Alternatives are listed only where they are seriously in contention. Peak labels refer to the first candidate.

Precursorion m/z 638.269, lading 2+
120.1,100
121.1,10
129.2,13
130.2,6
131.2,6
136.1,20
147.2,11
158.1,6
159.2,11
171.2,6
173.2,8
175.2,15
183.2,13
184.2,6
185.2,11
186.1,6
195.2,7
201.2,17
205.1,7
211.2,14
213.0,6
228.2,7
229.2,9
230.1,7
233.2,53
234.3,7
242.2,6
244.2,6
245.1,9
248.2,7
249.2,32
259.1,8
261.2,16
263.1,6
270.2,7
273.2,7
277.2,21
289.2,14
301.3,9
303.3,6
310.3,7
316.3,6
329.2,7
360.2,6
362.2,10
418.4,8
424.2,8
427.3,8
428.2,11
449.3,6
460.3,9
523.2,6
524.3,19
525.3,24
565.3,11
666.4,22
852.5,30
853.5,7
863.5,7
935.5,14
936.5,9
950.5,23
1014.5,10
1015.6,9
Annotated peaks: y1 +R (175.2); y2 +N (289.2); y3 +E (418.4); y4 +F (565.3); y5 +T (666.4); y7 +GE (852.5); b2 +FE (277.2); b3 +M(ox) (424.2); y1-NH3 (158.1); b2-H2O (259.1); a2 (249.2); y7 M+1 (853.5)
What it could be:
#1 FEM(ox)GETFENR, probability 0.99
Formula: C54H78N14O20S
Calculated mass: 1274.5238 Da
Share of listed intensity explained: 23%
Taxon: Apis mellifera

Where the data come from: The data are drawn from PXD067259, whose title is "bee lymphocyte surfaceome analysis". The sample under study is from Apis mellifera. The sample: material: hemocytes; extract: cell-surface tryptic shaving peptides. Digestion of the proteins employed trypsin. Fragmentation: HCD; instrument: Orbitrap Exploris 240. Fragment m/z values are accurate only to about 0.5.